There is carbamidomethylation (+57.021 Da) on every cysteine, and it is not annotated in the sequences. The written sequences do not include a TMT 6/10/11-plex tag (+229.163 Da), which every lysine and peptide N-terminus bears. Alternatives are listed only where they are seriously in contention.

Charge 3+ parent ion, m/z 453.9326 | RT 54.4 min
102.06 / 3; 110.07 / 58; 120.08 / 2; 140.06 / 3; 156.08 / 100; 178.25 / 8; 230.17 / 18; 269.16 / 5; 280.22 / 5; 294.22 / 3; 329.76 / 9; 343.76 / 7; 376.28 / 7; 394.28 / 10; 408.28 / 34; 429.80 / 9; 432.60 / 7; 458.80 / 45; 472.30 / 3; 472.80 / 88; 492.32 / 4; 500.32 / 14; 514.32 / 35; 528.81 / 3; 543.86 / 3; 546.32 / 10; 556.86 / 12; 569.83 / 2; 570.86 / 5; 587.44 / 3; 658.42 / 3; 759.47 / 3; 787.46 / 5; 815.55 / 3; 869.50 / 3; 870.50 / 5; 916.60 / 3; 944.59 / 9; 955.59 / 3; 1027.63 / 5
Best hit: KVEEM(ox)IH
Chance of being right: 99%
PTMs: oxidation on M5 | Calculated mass: 1358.7634 Da | Precursor mass error: +9.3 ppm | Cleavages seen: 6 of 6 | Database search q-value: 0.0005 | Source protein: Methyl-accepting chemotaxis sensory transducer with Cache sensor (Dhaf_3478, B8FQ35) | Position in protein: 405-411 | Taxon: Desulfitobacterium hafniense | Order taken from the database: none
Ion assignments:
102.06 / 3 Imm-E; 110.07 / 58 Imm-H; 120.08 / 2 ?; 140.06 / 3 ?; 156.08 / 100 y(1); 178.25 / 8 ?; 230.17 / 18 cleaved tag; 269.16 / 5 y(2); 280.22 / 5 ?; 294.22 / 3 b(1)^2+; 329.76 / 9 ?; 343.76 / 7 b(2)^2+; 376.28 / 7 ?; 394.28 / 10 ?; 408.28 / 34 b(3)^2+; 429.80 / 9 ?; 432.60 / 7 p-CH4SO^3+; 458.80 / 45 ?; 472.30 / 3 ?; 472.80 / 88 b(4)^2+; 492.32 / 4 ?; 500.32 / 14 ?; 514.32 / 35 ?; 528.81 / 3 ?; 543.86 / 3 ?; 546.32 / 10 b(5)^2+; 556.86 / 12 ?; 569.83 / 2 ?; 570.86 / 5 ?; 587.44 / 3 b(1); 658.42 / 3 ?; 759.47 / 3 ?; 787.46 / 5 ?; 815.55 / 3 b(3); 869.50 / 3 ?; 870.50 / 5 ?; 916.60 / 3 a(4); 944.59 / 9 b(4); 955.59 / 3 ?; 1027.63 / 5 b(5)-CH4SO

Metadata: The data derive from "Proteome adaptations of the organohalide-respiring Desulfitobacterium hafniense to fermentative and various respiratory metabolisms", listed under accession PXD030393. The sample is from Desulfitobacterium hafniense DCB-2. Conditions of this sample: strain: DCB-2; material: cells; extract: OFF-Gel peptide fraction; fraction: 06. The peptides result from digestion with trypsin. Tandem mass spectra were obtained on Orbitrap Fusion Lumos by means of HCD fragmentation.